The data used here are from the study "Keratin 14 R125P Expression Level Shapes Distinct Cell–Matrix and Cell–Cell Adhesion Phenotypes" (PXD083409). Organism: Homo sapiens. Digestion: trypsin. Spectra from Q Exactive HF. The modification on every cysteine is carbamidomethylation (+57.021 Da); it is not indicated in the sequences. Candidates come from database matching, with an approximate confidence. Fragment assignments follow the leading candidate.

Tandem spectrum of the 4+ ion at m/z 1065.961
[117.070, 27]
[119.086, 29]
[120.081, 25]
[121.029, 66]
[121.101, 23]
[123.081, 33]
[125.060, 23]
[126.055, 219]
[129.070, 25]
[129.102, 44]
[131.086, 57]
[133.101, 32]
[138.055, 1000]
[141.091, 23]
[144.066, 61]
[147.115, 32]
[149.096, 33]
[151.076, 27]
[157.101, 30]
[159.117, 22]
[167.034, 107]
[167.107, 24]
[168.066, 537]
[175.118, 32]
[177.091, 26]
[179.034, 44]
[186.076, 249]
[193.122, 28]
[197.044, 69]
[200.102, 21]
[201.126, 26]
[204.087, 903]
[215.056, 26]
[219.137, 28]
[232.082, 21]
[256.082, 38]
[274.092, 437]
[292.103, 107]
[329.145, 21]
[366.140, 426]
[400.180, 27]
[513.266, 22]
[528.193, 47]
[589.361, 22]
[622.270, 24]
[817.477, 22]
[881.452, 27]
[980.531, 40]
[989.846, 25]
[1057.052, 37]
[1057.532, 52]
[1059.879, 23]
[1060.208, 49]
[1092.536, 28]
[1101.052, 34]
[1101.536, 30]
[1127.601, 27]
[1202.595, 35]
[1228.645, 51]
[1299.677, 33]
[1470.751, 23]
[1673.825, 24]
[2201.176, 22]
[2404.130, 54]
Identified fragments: y1 (147.115), y5 (589.361), y7 (817.477), y8 (980.531), y9 (1127.601), y10 (1228.645), y11 (1299.677), y13 (1470.751), b2 (200.102), b3 (329.145), b4 (400.180), b5 (513.266), y1-H2O (129.102), ox HexNAc fragment (138.055), ox HexNAc fragment (144.066), ox HexNAc-2H2O (168.066), ox HexNAc-H2O (186.076), ox HexNAc (204.087), ox NeuAc-H2O (274.092), ox NeuAc (292.103), ox HexHexNAc (366.140), ox Hex2HexNAc (528.193), Y0++ (1101.052), Y1++ (1202.595), Y1 (2404.130), immonium F (120.081)
Hits:
- AQEALSMGNATFYEVESILK plus an N-glycan near 2060 Da; its composition is open 0.90
Neutral mass: 4259.815 Da